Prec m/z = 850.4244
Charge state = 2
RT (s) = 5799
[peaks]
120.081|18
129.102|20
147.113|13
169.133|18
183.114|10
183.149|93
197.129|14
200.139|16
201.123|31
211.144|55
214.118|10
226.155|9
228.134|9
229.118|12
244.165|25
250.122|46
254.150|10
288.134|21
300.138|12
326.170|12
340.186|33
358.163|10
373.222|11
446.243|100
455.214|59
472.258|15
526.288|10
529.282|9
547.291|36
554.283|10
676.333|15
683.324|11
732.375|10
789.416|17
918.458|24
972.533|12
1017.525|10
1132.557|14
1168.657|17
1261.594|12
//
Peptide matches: {"DLPLEDVEIETPVCK": 0.99}
PTMs: none
Calculated monoisotopic mass: 1698.8386 Da
Explained intensity: 77%
Bond coverage: 12 of 14
Protein match: Uracil phosphoribosyltransferase (upp, A0A0B6ATA7)
Residues: 47-61
Taxon: Priestia megaterium
Precursor neutral mass: 1698.834 Da
Order not shown by the fragments: D1-L2, P12-V13
Peaks accounted for: y1 at 147.113; y2 at 250.122; y4 at 446.243; y5 at 547.291; y6 at 676.333; y7 at 789.416; y8 at 918.458; y9 at 1017.525; y10 at 1132.557; y11 at 1261.594; b2 at 229.118; b3 at 326.170; b6 at 683.324; y1-H2O at 129.102; y5-H2O at 529.282; a2 at 201.123; internal-PV-CO at 169.133; internal-LP-CO at 183.149; internal-PV at 197.129; internal-LP at 211.144; internal-PVC at 300.138; internal-PLE at 340.186; internal-LED at 358.163; internal-PLED at 455.214; internal-PLEDV at 554.283

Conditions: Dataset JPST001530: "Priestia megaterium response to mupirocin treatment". The sample derives from Priestia megaterium NBRC 15308 = ATCC 14581. Proteolysis: trypsin. Spectrometer: Q Exactive.